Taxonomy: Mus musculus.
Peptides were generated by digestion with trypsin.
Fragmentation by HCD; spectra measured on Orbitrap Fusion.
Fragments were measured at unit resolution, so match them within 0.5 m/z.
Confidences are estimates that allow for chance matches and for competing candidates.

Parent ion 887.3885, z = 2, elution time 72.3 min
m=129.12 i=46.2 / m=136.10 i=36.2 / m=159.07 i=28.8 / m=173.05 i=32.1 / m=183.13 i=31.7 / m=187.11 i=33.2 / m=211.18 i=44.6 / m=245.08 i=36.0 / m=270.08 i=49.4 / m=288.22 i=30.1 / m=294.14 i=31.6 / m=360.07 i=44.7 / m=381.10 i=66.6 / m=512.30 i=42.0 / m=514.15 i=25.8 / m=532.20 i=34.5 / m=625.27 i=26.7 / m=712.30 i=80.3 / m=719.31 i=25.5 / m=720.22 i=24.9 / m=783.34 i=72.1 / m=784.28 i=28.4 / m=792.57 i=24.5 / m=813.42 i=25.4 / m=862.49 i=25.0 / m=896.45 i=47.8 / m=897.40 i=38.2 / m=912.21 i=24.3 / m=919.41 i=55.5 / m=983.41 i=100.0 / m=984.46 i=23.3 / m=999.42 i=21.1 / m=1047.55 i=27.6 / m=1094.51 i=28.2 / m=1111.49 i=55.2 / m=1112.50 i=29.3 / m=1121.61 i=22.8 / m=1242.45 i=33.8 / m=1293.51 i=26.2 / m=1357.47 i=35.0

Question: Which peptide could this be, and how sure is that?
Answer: ATDEDMQSLASLMSM[+15.9949]K (prob. 98%)

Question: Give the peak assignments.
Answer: y1-H2O (129.12), b2 (173.05), b3-H2O (270.08), b3 (288.22), y2 (294.14), y3 (381.10), y4 (512.30), b5-H2O (514.15), b5 (532.20), y5 (625.27), y6 (712.30), y7 (783.34), y7 M+1 (784.28), y14-H2O++ (792.57), y8 (896.45), y9 (983.41), y9 M+1 (984.46), y10-NH3 (1094.51), y10 (1111.49), y10 M+1 (1112.50), y11 (1242.45), y12 (1357.47)

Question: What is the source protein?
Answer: EH domain-binding protein 1 (Ehbp1, Q69ZW3), residues 164 to 179.

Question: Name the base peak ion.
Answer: m/z 983.41 represents y9, namely the last 9 residues (SLASLMSMK), charge 1+.

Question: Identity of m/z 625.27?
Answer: m/z 625.27 is due to y5, that is, the last 5 residues (LMSMK), charge 1+.

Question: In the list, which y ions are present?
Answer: y2, y3, y4, y5, y6, y7, y8, y9, y10, y11 and y12.